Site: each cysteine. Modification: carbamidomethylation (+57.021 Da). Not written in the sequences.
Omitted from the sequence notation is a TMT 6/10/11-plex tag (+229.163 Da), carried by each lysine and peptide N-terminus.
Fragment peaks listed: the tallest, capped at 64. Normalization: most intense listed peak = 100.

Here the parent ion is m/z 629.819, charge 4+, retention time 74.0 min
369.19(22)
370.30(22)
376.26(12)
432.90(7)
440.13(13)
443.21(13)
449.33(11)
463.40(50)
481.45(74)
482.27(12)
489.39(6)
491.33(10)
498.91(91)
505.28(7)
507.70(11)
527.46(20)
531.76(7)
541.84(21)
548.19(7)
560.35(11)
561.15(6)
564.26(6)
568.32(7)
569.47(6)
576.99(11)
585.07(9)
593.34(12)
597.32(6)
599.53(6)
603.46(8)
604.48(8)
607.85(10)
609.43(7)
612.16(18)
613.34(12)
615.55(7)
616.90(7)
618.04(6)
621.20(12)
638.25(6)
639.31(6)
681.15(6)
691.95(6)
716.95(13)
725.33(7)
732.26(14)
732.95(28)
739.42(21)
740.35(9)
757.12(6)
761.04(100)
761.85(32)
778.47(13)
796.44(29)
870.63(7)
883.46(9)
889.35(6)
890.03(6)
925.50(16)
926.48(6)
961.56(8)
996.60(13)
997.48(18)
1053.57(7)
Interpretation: AAAPQAWAGPM[+15.9949]EEPPQAQAPPR, 99%
Theoretical neutral mass: 2515.2481 Da | Share of listed intensity explained: 52% | Bond coverage: 9 of 21 | Source protein: Drebrin (DBN1, Q16643) | Residues: 391-412 | Measured neutral mass: 2515.247 Da | Stretches of unproven order: A1-A3, P4-A6, P10-E13, P14-A17, P20-R22
Peak annotations: 369.19 -> y3 | 440.13 -> y4 | 443.21 -> b3 | 463.40 -> b7^2 | 481.45 -> y9^2 | 498.91 -> b8^2 | 568.32 -> y5 | 732.26 -> y13^2 | 739.42 -> b6 | 740.35 -> b6+i | 761.04 -> y14^2 | 778.47 -> b13^2 | 796.44 -> y15^2 | 889.35 -> y16^2 | 925.50 -> b7 | 926.48 -> b7+i | 961.56 -> y9 | 996.60 -> b8 | 1053.57 -> b9

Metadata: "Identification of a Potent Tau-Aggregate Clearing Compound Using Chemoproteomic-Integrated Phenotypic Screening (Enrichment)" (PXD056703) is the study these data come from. This sample is of Homo sapiens origin. Conditions of this sample: strain: SH-SY5Y; material: cell lysate; extract: streptavidin enrichment of probe-labelled proteins. Digestion enzyme: trypsin. For these measurements the instrument was Orbitrap Fusion Lumos and fragmentation was done by CID. Fragments were measured at unit resolution, so match them within 0.5 m/z.